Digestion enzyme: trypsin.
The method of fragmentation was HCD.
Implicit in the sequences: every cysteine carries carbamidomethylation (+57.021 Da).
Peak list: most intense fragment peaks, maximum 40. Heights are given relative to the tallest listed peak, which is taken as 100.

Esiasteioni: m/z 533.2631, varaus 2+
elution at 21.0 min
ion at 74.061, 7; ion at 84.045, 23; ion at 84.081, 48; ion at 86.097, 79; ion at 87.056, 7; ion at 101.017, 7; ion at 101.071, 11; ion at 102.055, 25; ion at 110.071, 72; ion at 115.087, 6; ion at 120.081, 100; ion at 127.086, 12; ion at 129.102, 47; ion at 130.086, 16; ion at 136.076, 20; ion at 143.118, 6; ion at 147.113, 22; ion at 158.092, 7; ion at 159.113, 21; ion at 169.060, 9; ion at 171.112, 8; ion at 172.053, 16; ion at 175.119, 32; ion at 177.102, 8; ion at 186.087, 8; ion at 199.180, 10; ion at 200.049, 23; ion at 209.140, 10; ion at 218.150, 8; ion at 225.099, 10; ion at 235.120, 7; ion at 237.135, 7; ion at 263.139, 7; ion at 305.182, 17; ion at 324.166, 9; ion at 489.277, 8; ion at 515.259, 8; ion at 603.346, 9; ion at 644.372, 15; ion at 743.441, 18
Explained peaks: 147.11: y1 +K | 218.15: y2 +A | 305.18: y3 +S | 603.35: y6 +GQI | 129.10: y1-18 | 130.09: y1-17 | 169.06: b2-18 | 102.06: a1 | 84.05: immonium E-18 | 84.08: immonium K-17 | 86.10: immonium L/I | 101.07: immonium Q | 120.08: immonium F
Best hit: EGFEGQISAK (prob. 90%)
PTMs: none | Molecular formula: C46H72N12O17 | Theoretical neutral mass: 1064.5138 Da | Precursor mass error: -2.1 ppm | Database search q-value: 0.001 | Residues whose order the peaks leave open: E1-E4, G5-I7